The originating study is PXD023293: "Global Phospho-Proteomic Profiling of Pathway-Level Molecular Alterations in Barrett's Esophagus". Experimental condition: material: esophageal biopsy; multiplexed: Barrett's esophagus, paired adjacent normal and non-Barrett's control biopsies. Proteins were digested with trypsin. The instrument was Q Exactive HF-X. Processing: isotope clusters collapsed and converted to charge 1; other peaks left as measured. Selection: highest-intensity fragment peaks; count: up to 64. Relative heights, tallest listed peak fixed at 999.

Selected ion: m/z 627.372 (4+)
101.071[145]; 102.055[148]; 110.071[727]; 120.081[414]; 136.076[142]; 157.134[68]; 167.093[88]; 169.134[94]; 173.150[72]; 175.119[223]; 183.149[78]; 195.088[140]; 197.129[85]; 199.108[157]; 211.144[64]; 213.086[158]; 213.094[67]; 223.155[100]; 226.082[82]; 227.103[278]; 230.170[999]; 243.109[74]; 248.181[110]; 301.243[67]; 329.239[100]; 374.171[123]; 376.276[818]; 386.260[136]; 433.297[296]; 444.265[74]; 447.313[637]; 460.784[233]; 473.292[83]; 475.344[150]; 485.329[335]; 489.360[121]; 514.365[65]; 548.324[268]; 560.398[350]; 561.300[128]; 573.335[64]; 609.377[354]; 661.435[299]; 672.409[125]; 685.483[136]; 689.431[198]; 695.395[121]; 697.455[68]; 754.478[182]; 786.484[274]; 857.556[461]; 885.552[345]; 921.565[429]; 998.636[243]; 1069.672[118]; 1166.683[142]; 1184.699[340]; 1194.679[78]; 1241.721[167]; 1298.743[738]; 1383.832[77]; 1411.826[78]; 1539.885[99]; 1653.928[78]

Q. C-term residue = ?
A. The residue is lysine (K).

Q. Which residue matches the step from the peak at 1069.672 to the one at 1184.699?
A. The match is aspartate (D): gap 115.027, residue mass 115.027.

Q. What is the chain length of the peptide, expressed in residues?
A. Residues: 20.

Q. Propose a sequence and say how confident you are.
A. (+229.16)-RFGVPVIADGGIQNVGHIAK(+229.16)
Confidence: secure, 99%
Other contenders: none found

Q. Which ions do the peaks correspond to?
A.
376.276: y1
447.313: y2
560.398: y3
697.455: y4
754.478: y5
548.324: y8++
689.431: b4
786.484: b5
885.552: b6
998.636: b7
1069.672: b8
1184.699: b9
1241.721: b10
1298.743: b11
1411.826: b12
1539.885: b13
1653.928: b14
573.335: b3-NH3
672.409: b4-NH3
1166.683: b9-H2O
661.435: a4
857.556: a6
1383.832: a12
167.093: internal-GH-CO
169.134: internal-VP-CO
195.088: internal-GH
197.129: internal-VP
243.109: internal-QN
101.071: imm. Q
110.071: imm. H
120.081: imm. F
230.170: whole tag

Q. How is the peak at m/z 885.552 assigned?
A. The peak at m/z 885.552 belongs to b6, i.e. the first 6 residues (RFGVPV), charge 1+.

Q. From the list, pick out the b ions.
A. b4, b5, b6, b7, b8, b9, b10, b11, b12, b13 and b14.